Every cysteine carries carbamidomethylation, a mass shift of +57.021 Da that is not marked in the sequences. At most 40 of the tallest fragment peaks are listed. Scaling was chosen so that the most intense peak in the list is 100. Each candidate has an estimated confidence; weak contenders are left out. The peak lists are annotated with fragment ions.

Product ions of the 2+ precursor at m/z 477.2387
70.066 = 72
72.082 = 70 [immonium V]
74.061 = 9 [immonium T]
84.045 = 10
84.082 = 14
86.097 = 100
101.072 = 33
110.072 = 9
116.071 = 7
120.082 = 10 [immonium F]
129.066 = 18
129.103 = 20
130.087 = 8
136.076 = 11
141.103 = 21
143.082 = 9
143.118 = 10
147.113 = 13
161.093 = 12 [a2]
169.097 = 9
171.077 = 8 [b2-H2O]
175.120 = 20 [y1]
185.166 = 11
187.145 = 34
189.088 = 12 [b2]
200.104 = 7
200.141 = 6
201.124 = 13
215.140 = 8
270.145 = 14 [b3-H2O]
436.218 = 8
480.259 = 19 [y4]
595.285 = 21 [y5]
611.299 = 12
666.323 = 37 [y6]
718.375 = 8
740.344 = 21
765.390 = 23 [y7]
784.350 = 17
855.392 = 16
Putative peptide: STVADAFSR [0.99]
Calculated monoisotopic mass: 952.4614 Da
Explained intensity: 33%
Backbone bonds with an ion: 5 of 8
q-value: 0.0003
Precursor neutral mass: 952.463 Da
Order not fixed by the main ion series: S1-T2, A6-S8

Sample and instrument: Sample: Enterobacter cloacae. The sample: strain: ATCC 23355; material: cell lysate; extract: streptavidin enrichment of click-labelled proteins. Digestion was done with trypsin. The instrument used was Q Exactive Plus. Fragment m/z values are singly charged equivalents where a charge could be assigned, and as recorded otherwise.